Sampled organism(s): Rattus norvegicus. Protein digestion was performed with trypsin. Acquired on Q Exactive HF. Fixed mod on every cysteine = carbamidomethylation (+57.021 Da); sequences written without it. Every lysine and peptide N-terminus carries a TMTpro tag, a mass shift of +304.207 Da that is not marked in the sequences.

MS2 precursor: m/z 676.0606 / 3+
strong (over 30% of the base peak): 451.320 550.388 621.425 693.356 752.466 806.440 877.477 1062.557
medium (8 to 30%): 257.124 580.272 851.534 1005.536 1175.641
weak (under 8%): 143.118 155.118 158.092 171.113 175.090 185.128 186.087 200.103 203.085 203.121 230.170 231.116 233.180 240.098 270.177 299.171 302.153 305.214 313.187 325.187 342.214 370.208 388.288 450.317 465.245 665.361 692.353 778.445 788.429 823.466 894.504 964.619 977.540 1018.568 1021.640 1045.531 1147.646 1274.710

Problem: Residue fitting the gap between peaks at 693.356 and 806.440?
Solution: Observed 113.084, residue mass 113.084, matched to leucine or isoleucine (L/I).

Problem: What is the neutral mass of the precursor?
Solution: By the relation M = (m/z − 1.00728) × 3, M is 2025.160 Da.

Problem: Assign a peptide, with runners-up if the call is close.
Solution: CDIIAQGIVMAVK, probability 99%

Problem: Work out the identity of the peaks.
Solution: 143.118 GI-CO internal, 158.092 QG-CO internal, 171.113 GI internal, 175.090 MA-CO internal, 185.128 IA internal, 186.087 QG internal, 200.103 AQ internal, 203.085 MA internal, 203.121 VM-CO internal, 231.116 VM internal, 257.124 AQG internal, 299.171 QGI internal, 302.153 VMA internal, 305.214 cleaved tag, 313.187 IAQ internal, 370.208 IAQG internal, 451.320 y1, 465.245 b1, 550.388 y2, 580.272 b2, 621.425 y3, 665.361 a3, 693.356 b3, 752.466 y4, 778.445 a4, 788.429 b4-H2O, 806.440 b4, 851.534 y5, 877.477 b5, 964.619 y6, 977.540 a6, 1005.536 b6, 1021.640 y7, 1045.531 b7-NH3, 1062.557 b7, 1147.646 a8, 1175.641 b8, 1274.710 b9